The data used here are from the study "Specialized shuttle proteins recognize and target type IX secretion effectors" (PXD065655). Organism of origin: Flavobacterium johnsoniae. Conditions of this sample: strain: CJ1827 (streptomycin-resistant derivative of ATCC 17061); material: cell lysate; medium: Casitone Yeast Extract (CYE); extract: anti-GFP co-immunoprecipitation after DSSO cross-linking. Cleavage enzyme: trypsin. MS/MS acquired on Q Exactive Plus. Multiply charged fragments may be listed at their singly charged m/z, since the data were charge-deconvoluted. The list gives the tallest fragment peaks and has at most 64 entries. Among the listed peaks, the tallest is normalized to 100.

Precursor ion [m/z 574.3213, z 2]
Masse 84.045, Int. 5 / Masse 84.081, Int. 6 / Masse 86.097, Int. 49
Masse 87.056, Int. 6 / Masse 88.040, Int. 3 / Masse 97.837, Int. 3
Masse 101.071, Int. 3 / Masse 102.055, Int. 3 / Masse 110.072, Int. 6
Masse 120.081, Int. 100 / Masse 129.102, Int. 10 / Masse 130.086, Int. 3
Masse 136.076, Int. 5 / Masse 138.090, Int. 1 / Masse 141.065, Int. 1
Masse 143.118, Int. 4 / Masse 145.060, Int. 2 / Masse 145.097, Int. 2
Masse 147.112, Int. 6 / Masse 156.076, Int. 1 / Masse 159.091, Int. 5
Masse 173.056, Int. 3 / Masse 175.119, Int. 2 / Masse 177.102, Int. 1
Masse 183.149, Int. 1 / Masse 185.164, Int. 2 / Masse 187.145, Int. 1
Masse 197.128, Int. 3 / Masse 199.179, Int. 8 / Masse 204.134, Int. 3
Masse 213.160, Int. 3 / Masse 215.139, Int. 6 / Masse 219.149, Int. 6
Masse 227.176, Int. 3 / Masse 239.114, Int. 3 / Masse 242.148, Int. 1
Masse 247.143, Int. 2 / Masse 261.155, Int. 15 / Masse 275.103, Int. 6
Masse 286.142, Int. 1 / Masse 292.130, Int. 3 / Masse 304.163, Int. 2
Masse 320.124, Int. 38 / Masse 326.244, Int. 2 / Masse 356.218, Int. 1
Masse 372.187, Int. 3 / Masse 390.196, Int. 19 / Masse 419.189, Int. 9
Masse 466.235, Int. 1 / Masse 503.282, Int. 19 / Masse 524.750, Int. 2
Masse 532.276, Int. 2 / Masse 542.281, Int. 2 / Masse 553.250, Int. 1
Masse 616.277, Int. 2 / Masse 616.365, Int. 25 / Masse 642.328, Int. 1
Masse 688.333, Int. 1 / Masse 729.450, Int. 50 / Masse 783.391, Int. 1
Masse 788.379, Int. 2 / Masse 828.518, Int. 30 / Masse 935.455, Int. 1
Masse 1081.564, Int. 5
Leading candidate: DGFVLLIEGGK (prob. 99%)
Mods: none
Theoretical neutral mass: 1146.6285 Da
Precursor mass error: -0.4 ppm
Explained intensity: 84%
Bond coverage: 9 of 10
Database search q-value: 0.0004
Residues whose order the peaks leave open: D1-G2
Matched peaks:
84.045	imm. E-H2O
84.081	imm. K-NH3
86.097	imm. L/I
88.040	a1
102.055	imm. E
120.081	imm. F
129.102	y1-H2O
130.086	y1-NH3
145.060	a2
147.112	y1
173.056	b2
185.164	VL-CO internal
199.179	LL-CO internal
204.134	y2
213.160	VL internal
219.149	FV-CO internal
227.176	LL internal
247.143	FV internal
261.155	y3
292.130	a3
304.163	GFV internal
320.124	b3
326.244	VLL internal
356.218	LIE internal
372.187	y4-H2O
390.196	y4
419.189	b4
503.282	y5
532.276	b5
616.365	y6
729.450	y7
828.518	y8